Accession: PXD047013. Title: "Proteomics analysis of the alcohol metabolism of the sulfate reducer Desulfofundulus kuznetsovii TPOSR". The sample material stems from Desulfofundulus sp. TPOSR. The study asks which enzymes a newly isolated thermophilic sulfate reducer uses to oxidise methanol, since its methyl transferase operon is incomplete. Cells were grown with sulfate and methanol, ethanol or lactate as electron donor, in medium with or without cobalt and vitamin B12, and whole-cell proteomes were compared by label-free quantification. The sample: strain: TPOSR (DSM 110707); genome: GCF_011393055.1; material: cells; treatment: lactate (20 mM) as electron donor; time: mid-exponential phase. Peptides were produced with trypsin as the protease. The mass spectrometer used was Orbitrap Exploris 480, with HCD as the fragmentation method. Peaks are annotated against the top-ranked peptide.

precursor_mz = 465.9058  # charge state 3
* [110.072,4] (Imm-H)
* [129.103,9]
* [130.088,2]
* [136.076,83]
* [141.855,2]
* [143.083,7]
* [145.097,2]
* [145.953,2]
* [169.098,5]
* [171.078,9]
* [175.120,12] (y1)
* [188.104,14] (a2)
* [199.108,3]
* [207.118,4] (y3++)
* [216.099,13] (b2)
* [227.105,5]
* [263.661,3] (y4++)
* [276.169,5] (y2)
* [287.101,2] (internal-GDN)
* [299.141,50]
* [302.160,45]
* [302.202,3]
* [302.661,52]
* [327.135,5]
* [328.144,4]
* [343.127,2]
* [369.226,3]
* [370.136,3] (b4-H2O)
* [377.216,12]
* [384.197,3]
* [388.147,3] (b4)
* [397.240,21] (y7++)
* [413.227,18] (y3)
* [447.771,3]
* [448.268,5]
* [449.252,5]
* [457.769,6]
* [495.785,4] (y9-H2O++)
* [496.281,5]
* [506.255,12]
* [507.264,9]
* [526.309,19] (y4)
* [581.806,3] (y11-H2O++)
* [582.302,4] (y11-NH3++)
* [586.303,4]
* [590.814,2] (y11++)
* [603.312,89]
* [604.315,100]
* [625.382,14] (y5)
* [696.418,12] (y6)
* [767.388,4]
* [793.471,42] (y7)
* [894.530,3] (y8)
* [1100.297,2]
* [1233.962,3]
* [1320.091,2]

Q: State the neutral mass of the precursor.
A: 1394.696 Da [(m/z − 1.00728) × 3].

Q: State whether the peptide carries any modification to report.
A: None to report.

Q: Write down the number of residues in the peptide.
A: Residues: 13.

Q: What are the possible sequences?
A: NTGDNTPAVIHTR
Est. probability: 99%

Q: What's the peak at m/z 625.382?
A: m/z 625.382 is assigned as y5, that is, the last 5 residues (VIHTR), charge 1+.

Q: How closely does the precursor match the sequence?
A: Error +3.8 ppm vs. calculated m/z 465.9040.